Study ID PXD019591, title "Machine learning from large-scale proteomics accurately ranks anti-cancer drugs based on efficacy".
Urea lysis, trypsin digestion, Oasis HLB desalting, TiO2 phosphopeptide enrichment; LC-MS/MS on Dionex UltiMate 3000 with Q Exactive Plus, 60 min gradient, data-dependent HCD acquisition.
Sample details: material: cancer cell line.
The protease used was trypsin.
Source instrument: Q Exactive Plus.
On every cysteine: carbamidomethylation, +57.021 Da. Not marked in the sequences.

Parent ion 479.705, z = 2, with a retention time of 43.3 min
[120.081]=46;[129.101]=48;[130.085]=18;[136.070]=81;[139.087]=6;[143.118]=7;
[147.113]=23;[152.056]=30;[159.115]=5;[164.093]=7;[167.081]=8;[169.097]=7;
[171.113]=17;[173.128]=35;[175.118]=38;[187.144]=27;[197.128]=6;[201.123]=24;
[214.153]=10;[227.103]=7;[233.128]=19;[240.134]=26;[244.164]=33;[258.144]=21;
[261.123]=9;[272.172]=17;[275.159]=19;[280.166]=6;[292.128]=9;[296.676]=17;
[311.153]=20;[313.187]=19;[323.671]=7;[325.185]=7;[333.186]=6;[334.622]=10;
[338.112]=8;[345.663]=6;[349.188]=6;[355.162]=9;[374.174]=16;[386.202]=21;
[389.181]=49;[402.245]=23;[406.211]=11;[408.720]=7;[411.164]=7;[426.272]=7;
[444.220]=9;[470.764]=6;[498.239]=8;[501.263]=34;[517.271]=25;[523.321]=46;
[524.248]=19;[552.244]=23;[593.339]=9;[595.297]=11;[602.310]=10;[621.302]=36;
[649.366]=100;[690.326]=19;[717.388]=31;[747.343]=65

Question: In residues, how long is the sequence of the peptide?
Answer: Peptide length = 8 residues.

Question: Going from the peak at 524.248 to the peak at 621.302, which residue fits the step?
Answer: Measured gap 97.054 versus residue mass 97.053: a match to proline (P).

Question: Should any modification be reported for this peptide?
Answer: Yes, modified as follows: phosphorylation on S3 and phosphorylation on S6.

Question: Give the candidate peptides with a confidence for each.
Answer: IGS(ph)PLS(ph)PK
Match probability: 99%

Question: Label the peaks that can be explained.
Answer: y1 = 147.113 | y2 = 244.164 | y3 = 411.164 | y4 = 524.248 | y5 = 621.302 | y5^2+ = 311.153 | b2 = 171.113 | b3 = 338.112 | y1-H2O = 129.101 | y1-NH3 = 130.085 | y3-H3PO4 = 313.187 | y4-H3PO4 = 426.272 | y5-H3PO4 = 523.321 | y6-H3PO4 = 690.326 | y6-H3PO4^2+ = 345.663 | y7-H3PO4 = 747.343 | y7-H3PO4^2+ = 374.174 | b3-H3PO4 = 240.134 | a2 = 143.118

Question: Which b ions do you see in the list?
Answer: b2 and b3.